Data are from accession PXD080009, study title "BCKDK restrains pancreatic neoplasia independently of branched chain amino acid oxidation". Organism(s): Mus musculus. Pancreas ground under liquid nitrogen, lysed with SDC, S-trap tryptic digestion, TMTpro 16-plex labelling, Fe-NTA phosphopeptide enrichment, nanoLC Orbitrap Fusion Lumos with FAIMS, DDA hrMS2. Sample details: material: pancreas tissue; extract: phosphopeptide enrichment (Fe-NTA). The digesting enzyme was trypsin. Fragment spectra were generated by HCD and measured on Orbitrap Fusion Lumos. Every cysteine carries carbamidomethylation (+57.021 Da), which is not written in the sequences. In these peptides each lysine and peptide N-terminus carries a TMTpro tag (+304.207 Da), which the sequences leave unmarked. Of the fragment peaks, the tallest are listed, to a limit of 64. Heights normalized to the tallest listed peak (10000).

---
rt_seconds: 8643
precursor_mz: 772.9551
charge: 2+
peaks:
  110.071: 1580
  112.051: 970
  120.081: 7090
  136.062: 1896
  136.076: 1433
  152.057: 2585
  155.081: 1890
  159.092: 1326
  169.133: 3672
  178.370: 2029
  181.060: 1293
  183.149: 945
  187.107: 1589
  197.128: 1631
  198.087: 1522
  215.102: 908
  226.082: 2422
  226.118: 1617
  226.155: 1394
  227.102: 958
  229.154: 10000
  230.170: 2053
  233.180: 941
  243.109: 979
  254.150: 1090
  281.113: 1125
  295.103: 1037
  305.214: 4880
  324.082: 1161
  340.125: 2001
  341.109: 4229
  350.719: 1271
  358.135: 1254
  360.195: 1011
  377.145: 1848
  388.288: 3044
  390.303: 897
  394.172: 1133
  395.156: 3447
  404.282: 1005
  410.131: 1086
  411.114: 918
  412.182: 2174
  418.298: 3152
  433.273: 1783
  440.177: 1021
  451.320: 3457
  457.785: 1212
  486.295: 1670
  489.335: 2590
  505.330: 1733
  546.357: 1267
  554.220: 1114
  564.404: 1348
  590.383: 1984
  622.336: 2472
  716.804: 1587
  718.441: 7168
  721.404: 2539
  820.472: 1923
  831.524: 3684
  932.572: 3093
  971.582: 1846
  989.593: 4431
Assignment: LATQLTGPVMPI
Probability: 99%
Mods: only the fixed ones | Mass error: -0.8 ppm | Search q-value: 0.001 | From protein: Large ribosomal subunit protein eL13 (Rpl13, P47963) | Species: Mus musculus | Specificity: one end was not made by the enzyme
Peak identities:
  229.154 y2
  360.195 y3
  418.298 b1
  489.335 b2
  590.383 b3
  718.441 b4
  831.524 b5
  932.572 b6
  989.593 b7
  971.582 b7-H2O
  390.303 a1
  254.150 internal GPV
  305.214 intact tag